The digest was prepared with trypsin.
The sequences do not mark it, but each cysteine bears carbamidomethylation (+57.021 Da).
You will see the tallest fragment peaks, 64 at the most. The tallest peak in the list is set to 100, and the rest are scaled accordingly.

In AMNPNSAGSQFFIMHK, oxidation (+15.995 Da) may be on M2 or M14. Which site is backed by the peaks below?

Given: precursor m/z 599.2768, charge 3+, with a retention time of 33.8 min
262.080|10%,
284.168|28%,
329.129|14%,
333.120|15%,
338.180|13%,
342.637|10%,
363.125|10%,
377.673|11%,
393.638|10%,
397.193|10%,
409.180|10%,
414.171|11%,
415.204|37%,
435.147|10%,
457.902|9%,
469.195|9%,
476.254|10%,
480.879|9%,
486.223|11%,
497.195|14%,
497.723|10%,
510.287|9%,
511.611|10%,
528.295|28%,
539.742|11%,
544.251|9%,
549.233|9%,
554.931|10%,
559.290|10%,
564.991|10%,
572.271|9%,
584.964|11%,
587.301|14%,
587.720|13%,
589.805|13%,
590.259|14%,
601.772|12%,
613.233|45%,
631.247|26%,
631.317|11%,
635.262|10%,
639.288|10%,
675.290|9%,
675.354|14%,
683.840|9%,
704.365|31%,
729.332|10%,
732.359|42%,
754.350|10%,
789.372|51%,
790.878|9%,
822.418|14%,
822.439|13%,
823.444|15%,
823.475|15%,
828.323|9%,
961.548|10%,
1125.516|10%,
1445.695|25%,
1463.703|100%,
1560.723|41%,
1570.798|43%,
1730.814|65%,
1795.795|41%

AM[+15.9949]NPNSAGSQFFIMHK, modified at M2. M2 accounts for y13^2 at 732.359, y14^2 at 789.372 and y13 at 1463.703, which M14 cannot do.

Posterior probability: 99%
Ion assignments:
y13: 1463.703
y14^2: 789.372
b6-18: 613.233
y13^2: 732.359
y14-17: 1560.723
y3: 415.204
y2: 284.168
y4: 528.295
b6: 631.247
y13-18: 1445.695
b3: 333.120
y5: 675.354
y6: 822.439
y5^2: 338.180
b9-18: 828.323
y12^2: 683.840